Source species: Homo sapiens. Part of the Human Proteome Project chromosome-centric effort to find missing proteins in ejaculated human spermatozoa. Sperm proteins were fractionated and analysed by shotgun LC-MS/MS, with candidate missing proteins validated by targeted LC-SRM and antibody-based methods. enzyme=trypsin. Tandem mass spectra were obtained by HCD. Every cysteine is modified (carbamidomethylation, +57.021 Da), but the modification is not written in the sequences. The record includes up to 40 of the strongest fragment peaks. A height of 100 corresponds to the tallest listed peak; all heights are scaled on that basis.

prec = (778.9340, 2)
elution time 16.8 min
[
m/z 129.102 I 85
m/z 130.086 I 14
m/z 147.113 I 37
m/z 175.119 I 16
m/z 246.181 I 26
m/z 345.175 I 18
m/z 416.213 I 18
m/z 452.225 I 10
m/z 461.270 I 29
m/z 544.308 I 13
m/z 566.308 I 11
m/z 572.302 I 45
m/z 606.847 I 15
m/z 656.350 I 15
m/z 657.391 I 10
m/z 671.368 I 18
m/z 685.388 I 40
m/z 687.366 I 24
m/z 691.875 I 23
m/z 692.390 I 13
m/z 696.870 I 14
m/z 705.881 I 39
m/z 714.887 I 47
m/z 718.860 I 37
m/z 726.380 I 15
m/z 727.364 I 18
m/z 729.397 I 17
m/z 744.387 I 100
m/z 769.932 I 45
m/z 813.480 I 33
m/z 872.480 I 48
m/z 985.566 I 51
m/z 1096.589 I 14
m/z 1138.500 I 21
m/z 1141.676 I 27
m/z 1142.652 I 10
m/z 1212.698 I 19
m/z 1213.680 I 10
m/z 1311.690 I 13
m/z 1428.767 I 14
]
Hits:
  KSEAGVLKGPESQVK (almost certain, 99%)
Mods: none; Molecular formula: C67H117N19O23; Theoretical neutral mass: 1555.8570 Da; Error: -2.3 ppm; Matched intensity: 82%; Cleavages seen: 11 of 14; Species: Homo sapiens; Precursor neutral mass: 1555.853 Da
Annotation:
* 147.11 = y1+
* 246.18 = y2+
* 461.27 = y4+
* 687.37 = y6+
* 744.39 = y7+
* 872.48 = y8+
* 985.57 = y9+
* 1212.70 = y12+
* 606.85 = y12++
* 671.37 = y13++
* 1428.77 = y14+
* 714.89 = y14++
* 345.18 = b3+
* 416.21 = b4+
* 572.30 = b6+
* 685.39 = b7+
* 813.48 = b8+
* 1096.59 = b11+
* 1311.69 = b13+
* 656.35 = b13++
* 705.88 = b14++
* 129.10 = y1-H2O+
* 130.09 = y1-NH3+
* 726.38 = y7-H2O+
* 727.36 = y7-NH3+
* 696.87 = b14-H2O++
* 544.31 = a6+
* 657.39 = a7+
* 769.93 = prec-H2O++